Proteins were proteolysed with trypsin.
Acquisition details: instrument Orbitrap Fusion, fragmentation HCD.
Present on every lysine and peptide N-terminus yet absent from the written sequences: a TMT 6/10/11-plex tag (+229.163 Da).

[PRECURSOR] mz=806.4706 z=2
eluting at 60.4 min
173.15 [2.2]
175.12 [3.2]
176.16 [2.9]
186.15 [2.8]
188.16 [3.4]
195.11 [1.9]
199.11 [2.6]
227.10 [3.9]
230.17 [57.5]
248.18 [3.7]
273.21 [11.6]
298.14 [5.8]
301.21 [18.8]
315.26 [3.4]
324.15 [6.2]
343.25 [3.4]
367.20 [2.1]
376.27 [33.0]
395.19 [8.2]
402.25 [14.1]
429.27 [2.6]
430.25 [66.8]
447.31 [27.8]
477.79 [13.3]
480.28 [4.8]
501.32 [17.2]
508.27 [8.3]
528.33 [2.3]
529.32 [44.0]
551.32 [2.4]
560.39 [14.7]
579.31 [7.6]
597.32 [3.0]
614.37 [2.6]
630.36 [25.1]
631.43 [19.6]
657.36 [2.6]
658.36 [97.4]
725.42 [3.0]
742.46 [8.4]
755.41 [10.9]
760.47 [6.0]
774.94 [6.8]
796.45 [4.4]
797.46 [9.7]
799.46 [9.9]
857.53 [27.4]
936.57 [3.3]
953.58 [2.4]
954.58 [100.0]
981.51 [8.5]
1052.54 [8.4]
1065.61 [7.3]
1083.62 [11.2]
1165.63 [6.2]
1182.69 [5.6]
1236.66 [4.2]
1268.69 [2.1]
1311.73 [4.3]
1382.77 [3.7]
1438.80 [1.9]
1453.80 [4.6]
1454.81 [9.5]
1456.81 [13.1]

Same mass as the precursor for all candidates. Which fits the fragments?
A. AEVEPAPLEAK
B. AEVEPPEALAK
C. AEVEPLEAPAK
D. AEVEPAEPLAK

B, peptide AEVEPPEALAK.

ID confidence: very high
Marked peaks: 376.27 y1; 447.31 y2; 560.39 y3; 631.43 y4; 760.47 y5; 857.53 y6; 429.27 y6++; 954.58 y7; 477.79 y7++; 1083.62 y8; 1182.69 y9; 1311.73 y10; 301.21 b1; 430.25 b2; 529.32 b3; 658.36 b4; 755.41 b5; 981.51 b7; 1052.54 b8; 1165.63 b9; 1236.66 b10; 742.46 y5-H2O; 936.57 y7-H2O; 1065.61 y8-H2O; 273.21 a1; 402.25 a2; 501.32 a3; 630.36 a4; 797.46 precursor-H2O++; 195.11 internal PP; 199.11 internal EP-CO; 227.10 internal EP; 298.14 internal PEA; 324.15 internal EPP; 395.19 internal PPEA; 508.27 internal PPEAL; 579.31 internal PPEALA; 230.17 cleaved tag